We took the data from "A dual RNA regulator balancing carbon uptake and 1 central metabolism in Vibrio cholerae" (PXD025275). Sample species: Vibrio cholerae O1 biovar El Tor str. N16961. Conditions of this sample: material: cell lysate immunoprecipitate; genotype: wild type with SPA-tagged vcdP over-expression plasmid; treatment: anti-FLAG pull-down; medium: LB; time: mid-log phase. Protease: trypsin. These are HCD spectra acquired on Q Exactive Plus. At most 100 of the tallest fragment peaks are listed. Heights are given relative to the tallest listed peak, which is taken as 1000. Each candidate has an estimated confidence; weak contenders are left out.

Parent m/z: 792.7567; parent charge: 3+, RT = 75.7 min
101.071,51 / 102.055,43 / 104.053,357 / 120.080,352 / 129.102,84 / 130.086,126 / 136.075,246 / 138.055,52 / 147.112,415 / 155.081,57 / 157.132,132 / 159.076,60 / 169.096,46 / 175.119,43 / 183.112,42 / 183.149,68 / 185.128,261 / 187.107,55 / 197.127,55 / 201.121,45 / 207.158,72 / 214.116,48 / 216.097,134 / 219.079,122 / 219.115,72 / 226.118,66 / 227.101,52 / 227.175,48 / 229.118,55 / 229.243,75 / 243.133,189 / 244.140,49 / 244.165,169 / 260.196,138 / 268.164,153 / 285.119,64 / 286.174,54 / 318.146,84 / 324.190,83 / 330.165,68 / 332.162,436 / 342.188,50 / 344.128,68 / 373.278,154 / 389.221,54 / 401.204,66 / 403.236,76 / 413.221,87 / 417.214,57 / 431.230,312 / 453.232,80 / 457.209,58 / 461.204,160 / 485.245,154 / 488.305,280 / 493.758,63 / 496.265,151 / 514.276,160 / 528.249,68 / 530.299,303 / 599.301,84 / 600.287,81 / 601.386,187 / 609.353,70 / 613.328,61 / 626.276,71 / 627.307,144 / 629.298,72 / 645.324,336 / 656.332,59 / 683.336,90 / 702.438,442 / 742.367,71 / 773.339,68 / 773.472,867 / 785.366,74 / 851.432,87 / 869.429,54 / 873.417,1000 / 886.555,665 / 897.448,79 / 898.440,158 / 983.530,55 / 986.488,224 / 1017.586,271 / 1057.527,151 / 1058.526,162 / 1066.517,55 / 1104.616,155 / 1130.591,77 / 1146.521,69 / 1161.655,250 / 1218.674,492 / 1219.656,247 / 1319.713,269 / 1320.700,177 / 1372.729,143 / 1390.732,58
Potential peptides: {"IAM(+15.99)VVDPMLATGGSMIATIDLLK": "99%"}
Calculated monoisotopic mass: 2375.2514 Da; Mass error: -1.3 ppm; Matched intensity: 69%; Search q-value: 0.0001; Species: Vibrio cholerae; Neutral mass: 2375.248 Da
Annotated peaks:
m/z 147.112: y1
m/z 260.196: y2
m/z 373.278: y3
m/z 488.305: y4
m/z 601.386: y5
m/z 702.438: y6
m/z 773.472: y7
m/z 886.555: y8
m/z 1017.586: y9
m/z 1104.616: y10
m/z 1161.655: y11
m/z 1218.674: y12
m/z 1319.713: y13
m/z 185.128: b2
m/z 332.162: b3
m/z 431.230: b4
m/z 530.299: b5
m/z 645.324: b6
m/z 742.367: b7
m/z 873.417: b8
m/z 986.488: b9
m/z 1057.527: b10
m/z 129.102: y1-H2O
m/z 130.086: y1-NH3
m/z 1372.729: y14-H2O
m/z 268.164: b3-CH4SO
m/z 413.221: b4-H2O
m/z 627.307: b6-H2O
m/z 157.132: a2
m/z 403.236: a4
m/z 159.076: TG internal
m/z 201.121: ID-CO internal
m/z 216.097: TGG internal
m/z 219.079: AM(+15.99) internal
m/z 227.175: LL internal
m/z 229.118: ID internal
m/z 286.174: LAT internal
m/z 318.146: AM(+15.99)V internal
m/z 330.165: TID internal
m/z 344.128: DPM internal
m/z 401.204: ATID internal
m/z 417.214: AM(+15.99)VV internal
m/z 457.209: DPML internal
m/z 461.204: M(+15.99)VVD internal
m/z 104.053: immonium M
m/z 1058.526: b10 isotope